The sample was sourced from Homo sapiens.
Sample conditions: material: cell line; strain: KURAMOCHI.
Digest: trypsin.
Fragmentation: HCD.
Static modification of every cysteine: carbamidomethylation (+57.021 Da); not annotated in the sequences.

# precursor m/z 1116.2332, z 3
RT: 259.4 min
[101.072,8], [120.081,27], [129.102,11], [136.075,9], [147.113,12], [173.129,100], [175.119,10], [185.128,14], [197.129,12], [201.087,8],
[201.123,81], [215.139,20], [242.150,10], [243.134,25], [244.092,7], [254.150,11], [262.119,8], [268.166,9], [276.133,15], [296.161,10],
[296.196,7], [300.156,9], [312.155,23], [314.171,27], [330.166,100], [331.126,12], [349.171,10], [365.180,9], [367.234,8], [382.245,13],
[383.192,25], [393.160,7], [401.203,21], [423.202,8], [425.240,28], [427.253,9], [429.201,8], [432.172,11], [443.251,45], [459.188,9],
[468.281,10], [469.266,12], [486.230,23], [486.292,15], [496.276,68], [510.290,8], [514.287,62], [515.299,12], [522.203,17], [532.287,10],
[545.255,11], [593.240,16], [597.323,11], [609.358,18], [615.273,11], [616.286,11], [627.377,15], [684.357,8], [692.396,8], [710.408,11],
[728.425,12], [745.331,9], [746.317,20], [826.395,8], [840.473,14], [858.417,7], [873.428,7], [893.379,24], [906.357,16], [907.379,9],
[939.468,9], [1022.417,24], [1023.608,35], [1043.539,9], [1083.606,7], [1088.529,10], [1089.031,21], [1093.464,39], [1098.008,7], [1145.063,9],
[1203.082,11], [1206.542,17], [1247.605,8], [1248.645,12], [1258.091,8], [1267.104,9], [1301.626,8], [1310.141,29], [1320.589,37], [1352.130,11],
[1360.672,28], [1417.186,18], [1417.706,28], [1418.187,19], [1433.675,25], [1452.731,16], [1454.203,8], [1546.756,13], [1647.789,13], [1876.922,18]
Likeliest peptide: SIELALTSQDIAEVTQTLLNLAEFMEHSDK
Posterior probability: 99%
Modified residues: none
Molecular formula: C145H236N36O52S
Error: +3.8 ppm
Bond coverage: 22 of 29
From protein: Serine/threonine-protein kinase mTOR (MTOR, P42345)
Position in protein: 1340-1369
Organism: Homo sapiens
Measured neutral mass: 3345.678 Da
Residues the ladder does not order: S1-I2, S8-D10, A12-V14, T15-Q16, S28-D29
Peak annotations: 101.07 is immonium Q | 120.08 is immonium F | 129.10 is y1-H2O | 147.11 is y1 | 173.13 is a2 | 185.13 is int(LA) | 197.13 is int(LT-H2O) | 201.09 is int(AE) | 201.12 is b2 | 215.14 is int(LT) | 243.13 is int(IE) | 244.09 is int(QD) | 296.16 is int(ELA-H2O) | 300.16 is int(DIA) | 312.16 is b3-H2O | 314.17 is int(ELA) | 330.17 is b3 | 331.13 is int(SQD) | 349.17 is y3 | 401.20 is int(AEVT) | 425.24 is b4-H2O | 427.25 is int(IELA) | 429.20 is int(DIAE) | 432.17 is int(TSQD) | 443.25 is b4 | 486.23 is y4 | 486.29 is a5 | 496.28 is b5-H2O | 514.29 is b5 | 609.36 is b6-H2O | 615.27 is y5 | 627.38 is b6 | 710.41 is b7-H2O | 728.43 is b7 | 746.32 is y6 | 893.38 is y7 | 1022.42 is y8 | 1088.53 is y19++ | 1089.03 is y19++ isotope | 1093.46 is y9 | 1145.06 is y20++ | 1206.54 is y10 | 1258.09 is y22-NH3++ | 1301.63 is y23-NH3++ | 1310.14 is y23++ | 1320.59 is y11 | 1352.13 is y24-NH3++ | 1360.67 is y24++ | 1417.19 is y25++ | 1433.68 is y12 | 1452.73 is y26++ | 1546.76 is y13 | 1647.79 is y14 | 1876.92 is y16